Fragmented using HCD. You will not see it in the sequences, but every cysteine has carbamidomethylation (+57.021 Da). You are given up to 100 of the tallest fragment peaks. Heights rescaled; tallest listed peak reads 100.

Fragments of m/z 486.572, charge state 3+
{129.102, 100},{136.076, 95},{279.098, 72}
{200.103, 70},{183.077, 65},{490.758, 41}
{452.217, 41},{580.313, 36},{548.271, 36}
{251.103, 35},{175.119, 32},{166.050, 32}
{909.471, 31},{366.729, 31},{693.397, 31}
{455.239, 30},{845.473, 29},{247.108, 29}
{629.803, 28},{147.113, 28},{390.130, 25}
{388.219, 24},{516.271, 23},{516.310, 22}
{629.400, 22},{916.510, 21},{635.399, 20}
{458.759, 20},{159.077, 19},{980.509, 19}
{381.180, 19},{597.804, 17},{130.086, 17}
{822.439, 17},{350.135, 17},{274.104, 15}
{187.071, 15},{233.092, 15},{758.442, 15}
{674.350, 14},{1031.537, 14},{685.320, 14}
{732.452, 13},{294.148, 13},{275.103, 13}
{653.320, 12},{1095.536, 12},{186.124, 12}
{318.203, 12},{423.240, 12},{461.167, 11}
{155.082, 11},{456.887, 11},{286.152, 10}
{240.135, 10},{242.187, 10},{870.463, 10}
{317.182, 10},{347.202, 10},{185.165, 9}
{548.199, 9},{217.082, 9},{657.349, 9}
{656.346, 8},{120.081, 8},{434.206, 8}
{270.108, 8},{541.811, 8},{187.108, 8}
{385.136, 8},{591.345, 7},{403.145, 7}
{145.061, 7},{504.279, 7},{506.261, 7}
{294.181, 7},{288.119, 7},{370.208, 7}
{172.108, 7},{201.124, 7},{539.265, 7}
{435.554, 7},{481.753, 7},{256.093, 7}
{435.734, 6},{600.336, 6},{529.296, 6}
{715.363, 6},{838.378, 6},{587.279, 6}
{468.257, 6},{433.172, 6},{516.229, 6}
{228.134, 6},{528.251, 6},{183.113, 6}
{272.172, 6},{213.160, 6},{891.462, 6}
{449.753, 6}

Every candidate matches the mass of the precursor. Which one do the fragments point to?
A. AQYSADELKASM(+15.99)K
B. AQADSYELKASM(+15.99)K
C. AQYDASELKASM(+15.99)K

Candidate C. b and y ions with a match: 13 for A, 11 for B and 17 for C.

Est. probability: 0.99
Ions assigned:
mz,ion
129.102,y_1-18
130.086,y_1-17
136.076,Imm-Y
147.113,y_1
172.108,a_2
183.077,b_2-17
200.103,b_2
256.093,internal DAS-18
270.108,internal ASE-18
274.104,internal DAS
288.119,internal ASE
294.148,y_2
317.182,y_3-64
347.202,y_6(2+)
350.135,internal YDA
381.180,y_3
388.219,y_4-64
403.145,internal DASE
423.240,y_8-64(2+)
434.206,y_4-18
452.217,y_4
455.239,y_8(2+)
458.759,y_9-64(2+)
461.167,b_4-17
481.753,y_9-18(2+)
490.758,y_9(2+)
516.271,y_10-64(2+)
539.265,b_10(2+)
548.271,y_10(2+)
580.313,y_5
597.804,y_11-64(2+)
629.400,y_6-64
629.803,y_11(2+)
685.320,y_12-17(2+)
693.397,y_6
758.442,y_7-64
822.439,y_7
845.473,y_8-64
891.462,y_8-18
909.471,y_8
916.510,y_9-64
980.509,y_9
1031.537,y_10-64
1095.536,y_10